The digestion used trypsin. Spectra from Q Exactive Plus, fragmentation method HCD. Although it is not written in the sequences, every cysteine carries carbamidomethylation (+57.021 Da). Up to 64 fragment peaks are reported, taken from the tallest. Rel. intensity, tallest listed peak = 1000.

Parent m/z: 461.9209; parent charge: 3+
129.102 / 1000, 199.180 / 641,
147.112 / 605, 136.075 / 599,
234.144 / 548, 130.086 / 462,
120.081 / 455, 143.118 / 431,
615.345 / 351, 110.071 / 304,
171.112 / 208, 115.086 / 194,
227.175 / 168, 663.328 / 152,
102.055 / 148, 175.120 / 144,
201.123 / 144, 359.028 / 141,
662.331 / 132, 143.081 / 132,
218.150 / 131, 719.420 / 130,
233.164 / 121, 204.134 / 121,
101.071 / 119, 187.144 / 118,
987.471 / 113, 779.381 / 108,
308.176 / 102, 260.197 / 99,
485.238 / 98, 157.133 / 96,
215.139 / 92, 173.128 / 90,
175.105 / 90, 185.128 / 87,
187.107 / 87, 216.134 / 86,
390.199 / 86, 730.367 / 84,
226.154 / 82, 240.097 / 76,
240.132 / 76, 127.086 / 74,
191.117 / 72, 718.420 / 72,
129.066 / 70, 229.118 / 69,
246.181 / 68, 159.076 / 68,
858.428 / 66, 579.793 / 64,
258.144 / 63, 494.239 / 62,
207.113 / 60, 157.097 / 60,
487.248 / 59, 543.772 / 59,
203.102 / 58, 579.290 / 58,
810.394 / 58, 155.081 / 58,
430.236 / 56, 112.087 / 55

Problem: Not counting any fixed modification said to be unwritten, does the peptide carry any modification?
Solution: No, none.

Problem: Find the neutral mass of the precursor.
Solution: It comes to 1382.741 Da, via (m/z − 1.00728) × 3.

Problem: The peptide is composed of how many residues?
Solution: The peptide is 13 residues long.

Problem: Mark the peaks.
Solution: y1+ +K = 147.11; y2+ +G = 204.13; y4+ +GE = 390.20; y6+ +PK = 615.35; y6++ = 308.18; y7+ +D = 730.37; y8+ +Q = 858.43; y9+ +E = 987.47; y9++ = 494.24; y10++ +V = 543.77; y11++ +A = 579.29; b2+ +LI = 227.18; y1-H2O+ = 129.10; y1-NH3+ = 130.09; y2-NH3+ = 187.11; y9-H2O++ = 485.24; a2+ = 199.18; immonium Q = 101.07; immonium E = 102.06; y11++ 13C = 579.79

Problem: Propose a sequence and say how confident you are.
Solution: LIAVEQDPKGEGK 0.99

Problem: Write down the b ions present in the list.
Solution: b2.

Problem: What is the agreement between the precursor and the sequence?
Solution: The theoretical m/z is 461.9208, which gives an error of +0.2 ppm.